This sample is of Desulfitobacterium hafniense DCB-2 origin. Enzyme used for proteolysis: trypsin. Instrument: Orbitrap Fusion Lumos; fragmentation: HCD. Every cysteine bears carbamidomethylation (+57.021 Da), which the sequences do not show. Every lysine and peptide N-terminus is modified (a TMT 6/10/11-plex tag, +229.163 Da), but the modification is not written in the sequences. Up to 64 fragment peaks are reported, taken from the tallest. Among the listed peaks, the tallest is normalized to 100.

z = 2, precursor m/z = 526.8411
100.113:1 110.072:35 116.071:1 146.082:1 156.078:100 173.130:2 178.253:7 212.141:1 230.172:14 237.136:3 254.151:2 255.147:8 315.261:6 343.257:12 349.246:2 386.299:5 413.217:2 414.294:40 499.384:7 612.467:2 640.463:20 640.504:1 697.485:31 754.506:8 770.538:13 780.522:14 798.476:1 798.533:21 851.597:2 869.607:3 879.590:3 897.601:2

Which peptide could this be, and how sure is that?
LAIIGTVH (confidence 99%)

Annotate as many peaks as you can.
imm(H) 110.072
y1 156.078
cleaved tag 230.172
y2-H2O 237.136
y2 255.147
a1 315.261
b1 343.257
a2 386.299
y4 413.217
b2 414.294
a3 499.384
a4 612.467
b4 640.463
b5 697.485
a6 770.538
b6-H2O 780.522
b6 798.533
a7 869.607
b7-H2O 879.590
b7 897.601

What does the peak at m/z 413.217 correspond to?
m/z 413.217, ion y4, the last 4 residues (GTVH), charge 1+.

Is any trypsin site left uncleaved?
Missed sites: 0.